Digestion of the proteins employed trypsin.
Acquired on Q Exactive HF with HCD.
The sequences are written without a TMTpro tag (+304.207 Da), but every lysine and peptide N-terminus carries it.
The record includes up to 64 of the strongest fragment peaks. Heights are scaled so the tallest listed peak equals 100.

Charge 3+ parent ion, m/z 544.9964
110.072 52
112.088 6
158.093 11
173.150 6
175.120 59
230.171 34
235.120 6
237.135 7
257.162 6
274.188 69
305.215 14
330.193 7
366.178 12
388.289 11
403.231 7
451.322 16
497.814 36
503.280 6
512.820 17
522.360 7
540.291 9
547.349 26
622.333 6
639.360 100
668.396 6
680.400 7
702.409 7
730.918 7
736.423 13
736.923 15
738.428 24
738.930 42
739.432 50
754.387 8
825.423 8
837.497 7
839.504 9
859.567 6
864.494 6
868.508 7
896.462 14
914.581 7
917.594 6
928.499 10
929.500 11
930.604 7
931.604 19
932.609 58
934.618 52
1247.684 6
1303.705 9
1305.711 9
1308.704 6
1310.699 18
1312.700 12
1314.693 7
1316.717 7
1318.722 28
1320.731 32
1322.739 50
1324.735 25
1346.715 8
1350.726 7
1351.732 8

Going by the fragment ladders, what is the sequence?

The 3+ precursor ion, m/z 544.9964, has neutral mass 1631.967 Da.

y ladder, starting at 19.018 for water plus a proton, read from the C-terminus:
y1 175.120: +156.102 = R
y2 274.188: +99.068 = V
y3 403.231: +129.043 = E
y4 540.291: +137.060 = H
y5 639.360: +99.069 = V
y6 754.387: +115.027 = D
y7 825.423: +71.036 = A
y8 896.462: +71.039 = A
Last y ion to whole peptide (MH+): 736.51 = K(+304.21) with the terminal +304.21

The spectrum matches KAADVHEVR, whose calculated mass is 1631.960 Da.

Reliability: almost certain
Peak assignments: 639.360 is y5, 274.188 is y2, 175.120 is y1, 110.072 is Imm-H, 497.814 is b4++, 547.349 is b5++, 305.215 is intact tag, 896.462 is y8, 366.178 is VHE internal, 158.093 is y1-NH3, 540.291 is y4, 754.387 is y6, 825.423 is y7, 680.400 is b7++, 403.231 is y3, 257.162 is y2-NH3, 112.088 is Imm-R-NH3, 622.333 is y5-NH3